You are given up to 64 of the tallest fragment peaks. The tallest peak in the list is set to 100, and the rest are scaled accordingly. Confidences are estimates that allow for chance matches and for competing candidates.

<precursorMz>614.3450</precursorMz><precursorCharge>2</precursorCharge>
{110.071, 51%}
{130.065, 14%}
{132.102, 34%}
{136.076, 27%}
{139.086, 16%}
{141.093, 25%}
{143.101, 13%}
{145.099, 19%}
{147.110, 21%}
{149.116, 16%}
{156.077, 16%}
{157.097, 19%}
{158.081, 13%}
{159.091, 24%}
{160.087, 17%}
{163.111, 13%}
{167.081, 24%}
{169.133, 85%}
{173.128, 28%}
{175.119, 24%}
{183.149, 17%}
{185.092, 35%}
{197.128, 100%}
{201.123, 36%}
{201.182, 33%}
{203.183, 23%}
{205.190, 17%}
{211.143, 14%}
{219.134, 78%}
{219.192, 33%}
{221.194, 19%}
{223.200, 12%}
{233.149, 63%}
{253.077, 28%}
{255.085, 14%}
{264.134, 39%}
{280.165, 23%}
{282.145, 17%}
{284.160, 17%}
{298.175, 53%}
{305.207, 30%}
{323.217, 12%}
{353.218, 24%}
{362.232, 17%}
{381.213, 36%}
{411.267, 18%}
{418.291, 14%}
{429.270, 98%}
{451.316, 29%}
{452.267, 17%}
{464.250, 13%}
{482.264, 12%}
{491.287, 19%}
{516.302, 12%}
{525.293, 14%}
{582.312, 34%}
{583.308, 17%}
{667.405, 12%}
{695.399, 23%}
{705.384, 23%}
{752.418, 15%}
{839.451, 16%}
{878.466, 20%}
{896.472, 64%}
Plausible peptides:
* [iTRAQ8plex]-GYGLGSGISL (very high, 99%)
Mods: an iTRAQ 8-plex tag on the N-terminus; Molecular formula: C48[13C]7H90N13[15N]O17; Calculated monoisotopic mass: 1226.6814 Da; Termini: one end was not made by the enzyme; Stretches of unproven order: none
What each peak is: {"219.134": "y2", "896.472": "b7", "201.123": "y2-H2O", "582.312": "b3", "132.102": "y1", "136.076": "Imm-Y", "695.399": "b4", "878.466": "b7-H2O", "362.232": "b1", "839.451": "b6", "752.418": "b5", "525.293": "b2", "667.405": "a4"}

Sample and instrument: Sample from Penaeus vannamei. The protease here was trypsin. Spectrometer: Q Exactive HF.